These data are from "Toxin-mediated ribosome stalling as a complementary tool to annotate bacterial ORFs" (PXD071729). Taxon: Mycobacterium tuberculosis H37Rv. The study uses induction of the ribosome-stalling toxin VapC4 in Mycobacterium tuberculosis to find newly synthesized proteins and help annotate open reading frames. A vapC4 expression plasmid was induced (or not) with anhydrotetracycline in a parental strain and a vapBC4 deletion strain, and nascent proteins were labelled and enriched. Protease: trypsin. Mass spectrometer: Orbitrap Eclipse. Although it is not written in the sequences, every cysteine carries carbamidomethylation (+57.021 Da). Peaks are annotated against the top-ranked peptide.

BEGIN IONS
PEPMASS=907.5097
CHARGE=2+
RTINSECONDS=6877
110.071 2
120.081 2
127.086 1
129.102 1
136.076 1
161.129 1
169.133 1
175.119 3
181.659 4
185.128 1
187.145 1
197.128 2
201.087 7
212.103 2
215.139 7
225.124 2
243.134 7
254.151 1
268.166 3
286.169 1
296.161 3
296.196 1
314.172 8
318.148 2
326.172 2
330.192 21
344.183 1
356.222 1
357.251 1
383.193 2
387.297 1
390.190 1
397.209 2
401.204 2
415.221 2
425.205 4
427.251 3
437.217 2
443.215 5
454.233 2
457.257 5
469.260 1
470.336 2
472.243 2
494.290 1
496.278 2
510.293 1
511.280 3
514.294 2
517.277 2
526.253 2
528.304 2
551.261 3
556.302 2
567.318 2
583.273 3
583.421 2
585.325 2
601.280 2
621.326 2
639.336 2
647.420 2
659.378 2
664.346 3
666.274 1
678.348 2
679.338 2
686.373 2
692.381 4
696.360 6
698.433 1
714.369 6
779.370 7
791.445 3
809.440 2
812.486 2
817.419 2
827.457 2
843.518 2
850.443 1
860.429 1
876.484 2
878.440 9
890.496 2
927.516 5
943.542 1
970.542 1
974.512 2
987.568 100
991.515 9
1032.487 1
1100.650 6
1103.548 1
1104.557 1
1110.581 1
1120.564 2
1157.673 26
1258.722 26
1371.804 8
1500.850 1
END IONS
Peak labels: 175.119 (y1+ +R), 692.381 (y6+), 791.445 (y7+ +V), 987.568 (y9+ +PV), 494.290 (y9++), 1100.650 (y10+ +I), 1157.673 (y11+ +G), 1258.722 (y12+ +T), 1371.804 (y13+ +L), 1500.850 (y14+ +E), 243.134 (b2+ +EL), 314.172 (b3+ +A), 443.215 (b4+ +E), 556.302 (b5+ +L), 714.369 (b7+ +TG), 827.457 (b8+ +I), 970.542 (y9-NH3+), 225.124 (b2-H2O+), 296.161 (b3-H2O+), 425.205 (b4-H2O+), 639.336 (b6-H2O+), 696.360 (b7-H2O+), 809.440 (b8-H2O+), 215.139 (a2+), 415.221 (a4+), 528.304 (a5+), 686.373 (a7+), 169.133 (internal-PV-CO), 185.128 (internal-LA), 197.128 (internal-PV), 201.087 (internal-AE), 268.166 (internal-GIP), 296.196 (internal-PVV), 326.172 (internal-ELT-H2O), 344.183 (internal-ELT), 401.204 (internal-ELTG)
Best match: ELAELTGIPVVTTLMAR
P(correct): 99%
Molecular formula: C80H140N20O25S
Monoisotopic mass: 1813.0019 Da
Error: +1.6 ppm
Explained intensity: 62%
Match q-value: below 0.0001
Species: Mycobacterium tuberculosis
Precursor neutral mass: 1813.005 Da
Stretches of unproven order: E1-L2, P9-V10, T12-A16